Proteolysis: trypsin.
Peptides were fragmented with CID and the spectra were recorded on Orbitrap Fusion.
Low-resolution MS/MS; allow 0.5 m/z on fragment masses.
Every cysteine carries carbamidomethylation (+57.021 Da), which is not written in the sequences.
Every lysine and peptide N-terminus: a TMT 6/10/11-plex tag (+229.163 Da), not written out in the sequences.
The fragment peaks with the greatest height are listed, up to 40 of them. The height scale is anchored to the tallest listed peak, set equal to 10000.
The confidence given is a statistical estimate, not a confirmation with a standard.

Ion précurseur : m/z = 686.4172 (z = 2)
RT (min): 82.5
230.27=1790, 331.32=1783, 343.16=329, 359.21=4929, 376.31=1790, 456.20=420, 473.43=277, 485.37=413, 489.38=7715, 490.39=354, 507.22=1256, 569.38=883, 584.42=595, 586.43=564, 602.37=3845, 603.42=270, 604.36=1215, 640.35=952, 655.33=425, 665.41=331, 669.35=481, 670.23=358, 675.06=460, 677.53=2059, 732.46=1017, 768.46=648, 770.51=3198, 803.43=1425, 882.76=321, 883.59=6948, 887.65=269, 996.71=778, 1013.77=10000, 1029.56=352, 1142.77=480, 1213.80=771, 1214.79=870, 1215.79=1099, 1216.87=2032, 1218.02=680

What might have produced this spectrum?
{"LAAVADPEK": "high"}

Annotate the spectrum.
376.31 y1
602.37 y3
359.21 y4++
887.65 y6
1029.56 y8
343.16 b1
485.37 b3
655.33 b5
770.51 b6
996.71 b8
677.53 prec-H2O++
603.42 y3 iso1